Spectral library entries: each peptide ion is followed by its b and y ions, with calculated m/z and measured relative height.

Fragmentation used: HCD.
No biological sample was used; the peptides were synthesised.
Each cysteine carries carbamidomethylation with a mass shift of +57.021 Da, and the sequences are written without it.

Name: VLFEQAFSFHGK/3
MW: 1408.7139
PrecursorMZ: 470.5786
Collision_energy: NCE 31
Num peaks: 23
147.113 7 y1
204.134 37 y2
213.160 62 b2
288.150 3 y5++
341.193 66 y3
360.228 9 b3
361.685 8 y6++
397.203 6 y7++
461.233 12 y8++
488.262 31 y4
489.271 13 b4
525.754 9 y9++
575.294 98 y5
599.288 34 y10++
617.329 6 b5
655.830 9 y11++
688.366 4 b6
722.362 94 y6
793.399 100 y7
921.458 50 y8
922.467 28 b8
1050.500 32 y9
1197.569 2 y10

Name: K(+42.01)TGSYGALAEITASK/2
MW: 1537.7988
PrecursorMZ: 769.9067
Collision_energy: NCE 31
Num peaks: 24
147.113 8 y1
234.145 20 y2
272.160 62 b2
305.182 19 y3
329.182 18 b3
406.230 54 y4
416.214 20 b4
446.232 2 b9++
519.314 30 y5
579.277 5 b5
636.299 2 b6
648.356 27 y6
707.336 5 b7
719.393 44 y7
820.420 4 b8
832.477 35 y8
891.457 3 b9
903.515 22 y9
960.536 98 y10
1020.500 6 b10
1123.599 51 y11
1210.631 19 y12
1267.653 100 y13
1368.701 34 y14

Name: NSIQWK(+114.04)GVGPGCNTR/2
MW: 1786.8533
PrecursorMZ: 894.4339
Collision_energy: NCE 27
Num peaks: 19
175.119 6 y1
202.082 10 b2
315.166 17 b3
443.225 22 b4
629.304 17 b5
673.325 23 y11++
704.314 44 y6
737.354 18 y12++
761.336 98 y7
793.896 15 y13++
837.412 38 y14++
860.404 17 y8
871.442 31 b6
917.426 100 y9
1027.532 23 b8
1084.553 12 b9
1159.564 44 y10
1345.643 50 y11
1473.702 25 y12

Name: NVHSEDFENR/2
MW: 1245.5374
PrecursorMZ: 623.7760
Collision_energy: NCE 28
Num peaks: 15
175.119 2 y1
214.119 4 b2
289.162 9 y2
351.178 16 b3
438.210 3 b4
517.220 100 y8++
565.273 10 y4
566.755 7 y9++
567.252 5 b5
680.300 6 y5
682.279 4 b6
809.342 11 y6
896.374 49 y7
958.390 3 b8
1033.433 27 y8

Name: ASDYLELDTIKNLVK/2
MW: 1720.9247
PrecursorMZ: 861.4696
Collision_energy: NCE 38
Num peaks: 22
147.113 23 y1
159.076 11 b2
246.181 18 y2
274.103 100 b3
359.265 8 y3
437.167 22 b4
473.308 30 y4
522.327 2 y9++
550.251 9 b5
586.848 2 y10++
601.403 28 y5
643.390 2 y11++
679.293 6 b6
714.487 7 y6
792.377 3 b7
815.535 13 y7
930.562 19 y8
1043.646 17 y9
1172.688 19 y10
1285.773 8 y11
1363.674 3 b12
1448.836 1 y12

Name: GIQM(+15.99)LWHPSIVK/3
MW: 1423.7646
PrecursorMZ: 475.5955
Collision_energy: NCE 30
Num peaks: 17
147.113 39 y1
171.113 34 b2
246.181 23 y2
272.179 14 y5++
299.171 7 b3
340.708 15 y6++
359.265 2 y3
433.748 15 y7++
446.207 2 b4
446.297 10 y4
490.290 17 y8++
543.350 100 y5
563.807 26 y9++
627.837 18 y10++
680.409 44 y6
866.488 21 y7
979.572 22 y8

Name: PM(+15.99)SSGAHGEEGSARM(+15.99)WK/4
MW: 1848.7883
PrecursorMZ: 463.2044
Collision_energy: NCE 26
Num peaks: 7
245.095 20 b2
342.642 40 b7++
435.200 40 y11+++
535.907 100 y15+++
547.218 20 b6
583.767 80 y10++
584.919 60 y16+++

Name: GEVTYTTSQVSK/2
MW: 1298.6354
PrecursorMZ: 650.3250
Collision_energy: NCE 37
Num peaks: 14
147.113 8 y1
187.071 100 b2
234.145 29 y2
286.140 21 b3
333.213 23 y3
387.187 15 b4
461.272 11 y4
548.304 25 y5
550.251 1 b5
649.352 28 y6
750.399 51 y7
913.463 29 y8
1014.510 25 y9
1113.579 3 y10

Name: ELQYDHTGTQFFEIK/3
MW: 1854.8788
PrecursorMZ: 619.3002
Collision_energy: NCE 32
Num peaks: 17
147.113 74 y1
243.134 16 b2
260.197 100 y2
389.239 21 y3
536.308 41 y4
604.309 41 y10++
661.822 27 y11++
683.376 68 y5
743.354 68 y12++
807.383 15 y13++
811.435 20 y6
863.925 5 y14++
912.483 15 y7
969.504 46 y8
1045.458 8 b9
1070.552 56 y9
1322.638 9 y11

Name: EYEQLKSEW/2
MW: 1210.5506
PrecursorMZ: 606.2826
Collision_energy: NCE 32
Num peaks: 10
205.097 100 y1
293.113 28 b2
421.172 30 y3
549.267 82 y4
662.351 53 y5
790.409 25 y6
791.393 7 b6
878.425 10 b7
919.452 32 y7
1007.468 10 b8

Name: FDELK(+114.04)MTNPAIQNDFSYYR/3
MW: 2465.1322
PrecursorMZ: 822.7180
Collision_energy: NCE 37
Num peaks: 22
175.119 36 y1
263.103 64 b2
338.182 16 y2
374.187 6 b5++
392.145 46 b3
501.246 19 y3
505.229 14 b4
588.278 41 y4
687.328 4 y11++
687.840 5 b11++
735.346 100 y5
747.367 15 b5
850.373 37 y6
878.408 8 b6
964.416 80 y7
1092.474 82 y8
1093.498 52 b8
1205.559 65 y9
1261.588 6 b10
1276.596 15 y10
1373.648 20 y11
1374.672 16 b11

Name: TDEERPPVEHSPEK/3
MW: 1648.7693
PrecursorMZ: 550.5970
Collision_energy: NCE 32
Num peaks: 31
147.113 12 y1
217.082 41 b2
276.155 3 y2
299.153 7 y5++
316.138 2 b5++
346.124 3 b3
363.674 2 y6++
364.664 8 b6++
373.208 38 y3
413.190 3 b7++
460.240 19 y4
461.735 2 y8++
462.725 1 b8++
510.261 6 y9++
588.312 12 y10++
595.775 4 b10++
597.299 10 y5
631.268 6 b5
639.291 5 b11++
652.833 34 y11++
687.818 2 b12++
717.355 100 y12++
726.342 9 y6
728.321 1 b6
752.339 6 b13++
774.868 77 y13++
825.410 2 y7
922.463 2 y8
924.442 3 b8
1019.516 6 y9
1053.485 6 b9